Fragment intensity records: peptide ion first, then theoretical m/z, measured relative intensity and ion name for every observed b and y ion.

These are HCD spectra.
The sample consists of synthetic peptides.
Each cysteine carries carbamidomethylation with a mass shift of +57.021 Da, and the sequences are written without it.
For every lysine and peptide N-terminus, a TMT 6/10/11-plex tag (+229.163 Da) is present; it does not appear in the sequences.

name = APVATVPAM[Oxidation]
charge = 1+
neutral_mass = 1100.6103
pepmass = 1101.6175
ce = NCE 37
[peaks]
[166.053, 0.07] = y1
[237.090, 0.07] = y2
[301.207, 0.83] = b1
[334.143, 0.17] = y3
[398.260, 0.15] = b2
[433.212, 0.02] = y4
[497.328, 0.39] = b3
[568.366, 0.84] = b4
[669.413, 1.00] = b5
[768.482, 0.19] = b6
$$$$

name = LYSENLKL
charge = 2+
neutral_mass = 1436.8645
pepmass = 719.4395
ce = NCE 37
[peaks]
[343.254, 1.00] = b1
[489.360, 0.47] = y2
[506.318, 0.45] = b2
[593.350, 0.21] = b3
[602.444, 0.28] = y3
[653.892, 0.39] = b7(2+)
[716.487, 0.26] = y4
[722.392, 0.33] = b4
[836.435, 0.46] = b5
[845.529, 0.15] = y5
[932.561, 0.31] = y6
[949.519, 0.26] = b6
[1095.625, 0.43] = y7
$$$$

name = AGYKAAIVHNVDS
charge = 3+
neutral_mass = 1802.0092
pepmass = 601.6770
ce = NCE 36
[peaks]
[301.207, 0.01] = b1
[439.779, 0.02] = b4(2+)
[475.297, 0.05] = b5(2+)
[510.816, 0.33] = b6(2+)
[567.358, 0.71] = b7(2+)
[571.247, 0.04] = y5
[616.892, 1.00] = b8(2+)
[685.421, 0.07] = b9(2+)
[742.443, 0.02] = b10(2+)
$$$$

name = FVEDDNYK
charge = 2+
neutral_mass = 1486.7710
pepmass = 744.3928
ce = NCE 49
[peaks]
[376.276, 0.31] = y1
[377.239, 1.00] = b1
[476.307, 0.19] = b2
[539.339, 0.10] = y2
[605.350, 0.08] = b3
[653.382, 0.07] = y3
[720.377, 0.11] = b4
[768.409, 0.03] = y4
[835.404, 0.12] = b5
[883.436, 0.01] = y5
[949.446, 0.03] = b6
$$$$

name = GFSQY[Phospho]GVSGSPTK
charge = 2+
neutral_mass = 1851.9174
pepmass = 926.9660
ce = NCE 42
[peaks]
[287.192, 0.68] = b1
[376.276, 0.69] = y1
[434.260, 0.59] = b2
[477.323, 0.15] = y2
[521.292, 0.38] = b3
[574.376, 1.00] = y3
[649.351, 0.49] = b4
[661.408, 0.20] = y4
[718.430, 0.20] = y5
[805.462, 0.32] = y6
[892.380, 0.15] = b5
[904.530, 0.05] = y7
[949.402, 0.17] = b6
[961.552, 0.15] = y8
[1048.470, 0.09] = b7
[1135.502, 0.02] = b8
[1192.524, 0.03] = b9
[1204.581, 0.02] = y9
[1279.556, 0.03] = b10
$$$$

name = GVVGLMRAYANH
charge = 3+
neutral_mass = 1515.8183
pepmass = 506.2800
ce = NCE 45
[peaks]
[156.077, 1.00] = y1
[287.192, 0.17] = b1
[386.260, 0.38] = b2
[471.791, 0.15] = b7(2+)
[485.328, 0.24] = b3
[507.310, 0.16] = b8(2+)
[542.350, 0.49] = b4
[588.842, 0.13] = b9(2+)
[655.434, 0.43] = b5
[681.382, 0.07] = b11(2+)
[786.474, 0.13] = b6
$$$$